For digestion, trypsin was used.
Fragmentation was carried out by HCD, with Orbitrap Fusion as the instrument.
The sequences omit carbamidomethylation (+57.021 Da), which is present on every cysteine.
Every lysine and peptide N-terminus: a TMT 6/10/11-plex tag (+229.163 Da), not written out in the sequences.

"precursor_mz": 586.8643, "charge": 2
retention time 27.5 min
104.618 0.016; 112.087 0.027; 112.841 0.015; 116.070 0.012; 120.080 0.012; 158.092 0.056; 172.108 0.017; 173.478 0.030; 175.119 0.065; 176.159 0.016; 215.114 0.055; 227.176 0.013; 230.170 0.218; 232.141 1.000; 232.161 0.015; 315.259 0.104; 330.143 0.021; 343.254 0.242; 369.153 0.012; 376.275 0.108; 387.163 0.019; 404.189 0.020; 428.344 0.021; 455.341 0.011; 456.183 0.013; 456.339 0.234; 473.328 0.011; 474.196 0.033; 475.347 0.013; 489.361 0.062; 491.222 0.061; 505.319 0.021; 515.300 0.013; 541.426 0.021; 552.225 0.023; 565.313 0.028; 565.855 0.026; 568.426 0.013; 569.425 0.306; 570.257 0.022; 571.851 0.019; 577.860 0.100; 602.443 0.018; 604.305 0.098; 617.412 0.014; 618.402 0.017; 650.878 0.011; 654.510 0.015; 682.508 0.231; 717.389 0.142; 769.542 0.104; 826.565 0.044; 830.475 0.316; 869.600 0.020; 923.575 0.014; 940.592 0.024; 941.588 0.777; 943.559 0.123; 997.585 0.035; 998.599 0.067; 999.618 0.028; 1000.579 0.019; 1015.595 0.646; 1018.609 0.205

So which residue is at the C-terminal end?
R, arginine.

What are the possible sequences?
LLLLSGDGR 99%

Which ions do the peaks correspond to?
imm(R-NH3)	112.087
y1-NH3	158.092
y1	175.119
y2-NH3	215.114
int LL	227.176
tag ion	230.170
y2	232.141
a1	315.259
y3-NH3	330.143
b1	343.254
y4-NH3	387.163
y4	404.189
a2	428.344
b2	456.339
y5-NH3	474.196
y5	491.222
a3	541.426
b3	569.425
p-H2O++	577.860
y6	604.305
a4	654.510
b4	682.508
y7	717.389
b5	769.542
b6	826.565
y8	830.475
b7-H2O	923.575
b7	941.588

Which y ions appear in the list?
y1, y2, y4, y5, y6, y7 and y8.

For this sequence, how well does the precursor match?
Using the theoretical m/z of 586.8637, one obtains an error of +1.1 ppm.

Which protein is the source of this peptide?
ABC transporter domain-containing protein (CHLRE_16g693203v5, A0A2K3CSF0), residues 540 to 548.